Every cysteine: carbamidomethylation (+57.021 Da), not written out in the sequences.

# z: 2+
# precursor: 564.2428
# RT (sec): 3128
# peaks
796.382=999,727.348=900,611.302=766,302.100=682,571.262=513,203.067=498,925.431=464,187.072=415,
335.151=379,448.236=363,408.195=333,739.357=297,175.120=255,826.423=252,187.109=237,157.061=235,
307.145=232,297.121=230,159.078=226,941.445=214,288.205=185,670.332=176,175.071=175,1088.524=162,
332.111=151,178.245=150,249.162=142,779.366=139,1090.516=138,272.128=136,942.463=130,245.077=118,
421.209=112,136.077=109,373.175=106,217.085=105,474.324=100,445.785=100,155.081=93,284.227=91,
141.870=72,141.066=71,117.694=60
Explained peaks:
175.12 y1
335.15 y2
448.24 y3
611.30 y4
739.36 y5
796.38 y6
925.43 y7
203.07 b2
332.11 b3
175.07 a2
159.08 internal EG-28
187.07 internal EG
217.09 internal DE-28
245.08 internal DE
302.10 internal DEG
136.08 imm. Y
Assignment: SDEGQYLCR
Match probability: 99%
Explained intensity: 53%
Cleavages seen: 7 of 8
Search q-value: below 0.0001
Protein's organism: Caenorhabditis elegans
Order not fixed by the main ion series: S1-D2

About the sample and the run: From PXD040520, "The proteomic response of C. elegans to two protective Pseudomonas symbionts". organism=Caenorhabditis elegans. Sample details: material: whole body; genotype: wild type; treatment: Pseudomonas lurida MYb11; time: 12 h post L4 (young adult); medium: peptone-free medium plates. Peptides were produced with trypsin as the protease. The instrument was Orbitrap Fusion Lumos, and the fragmentation method was HCD.